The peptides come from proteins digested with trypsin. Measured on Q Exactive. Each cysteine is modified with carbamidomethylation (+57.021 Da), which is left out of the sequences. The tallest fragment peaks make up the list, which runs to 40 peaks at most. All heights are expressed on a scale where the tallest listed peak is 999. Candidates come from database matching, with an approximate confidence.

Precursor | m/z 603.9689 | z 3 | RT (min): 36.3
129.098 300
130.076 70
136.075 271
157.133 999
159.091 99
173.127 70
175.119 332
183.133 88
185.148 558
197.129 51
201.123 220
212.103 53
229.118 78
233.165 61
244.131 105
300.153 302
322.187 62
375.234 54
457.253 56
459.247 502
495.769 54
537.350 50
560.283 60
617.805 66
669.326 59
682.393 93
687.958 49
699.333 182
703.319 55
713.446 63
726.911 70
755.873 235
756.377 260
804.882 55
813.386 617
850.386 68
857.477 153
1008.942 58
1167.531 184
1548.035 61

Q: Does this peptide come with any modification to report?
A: No, there is none to report.

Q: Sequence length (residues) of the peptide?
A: 14 residues.

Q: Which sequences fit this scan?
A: ALDLYDEFRIDHFR (0.99)

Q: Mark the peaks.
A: 175.119 -> y1+ +R, 322.187 -> y2+ +F, 459.247 -> y3+ +H, 495.769 -> y7++, 560.283 -> y8++ +E, 617.805 -> y9++ +D, 699.333 -> y10++ +Y, 755.873 -> y11++ +L, 813.386 -> y12++ +D, 300.153 -> b3+ +ALD, 804.882 -> y12-NH3++, 157.133 -> a2+, 201.123 -> internal LD-CO, 229.118 -> internal LD, 136.075 -> immonium Y, 756.377 -> y11++ isotope